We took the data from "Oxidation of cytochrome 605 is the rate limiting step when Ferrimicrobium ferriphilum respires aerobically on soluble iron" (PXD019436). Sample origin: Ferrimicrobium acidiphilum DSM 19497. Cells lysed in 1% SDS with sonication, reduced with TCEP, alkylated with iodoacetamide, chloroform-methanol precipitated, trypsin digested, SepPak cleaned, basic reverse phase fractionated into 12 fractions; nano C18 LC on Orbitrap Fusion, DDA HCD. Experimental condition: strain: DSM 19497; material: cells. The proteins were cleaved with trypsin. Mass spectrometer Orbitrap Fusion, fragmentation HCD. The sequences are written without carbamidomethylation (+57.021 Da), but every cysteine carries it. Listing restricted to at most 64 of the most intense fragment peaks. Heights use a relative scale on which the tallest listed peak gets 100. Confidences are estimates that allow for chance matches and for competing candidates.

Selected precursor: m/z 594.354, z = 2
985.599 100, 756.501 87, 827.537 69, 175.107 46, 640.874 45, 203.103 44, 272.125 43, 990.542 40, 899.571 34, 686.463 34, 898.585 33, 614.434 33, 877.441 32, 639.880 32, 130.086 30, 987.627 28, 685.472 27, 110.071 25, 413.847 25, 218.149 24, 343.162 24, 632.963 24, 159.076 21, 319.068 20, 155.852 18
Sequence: TTSAAAAGLLLAK
Reliability: 99%
Bonds covered: 7 of 12
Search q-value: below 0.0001
Protein: Arsenical pump-driving ATPase (arsA2, A0A0D8FV08)
Species: Ferrimicrobium acidiphilum
Peaks accounted for:
985.599 100 <y11>, 756.501 87 <y8>, 827.537 69 <y9>, 175.107 46 <a2>, 640.874 45 <n/a>, 203.103 44 <b2>, 272.125 43 <b3-H2O>, 990.542 40 <n/a>, 899.571 34 <n/a>, 686.463 34 <n/a>, 898.585 33 <y10>, 614.434 33 <y6>, 877.441 32 <n/a>, 639.880 32 <n/a>, 130.086 30 <y1-NH3>, 987.627 28 <n/a>, 685.472 27 <y7>, 110.071 25 <n/a>, 413.847 25 <n/a>, 218.149 24 <y2>, 343.162 24 <b4-H2O>, 632.963 24 <n/a>, 159.076 21 <internal SA>, 319.068 20 <n/a>, 155.852 18 <n/a>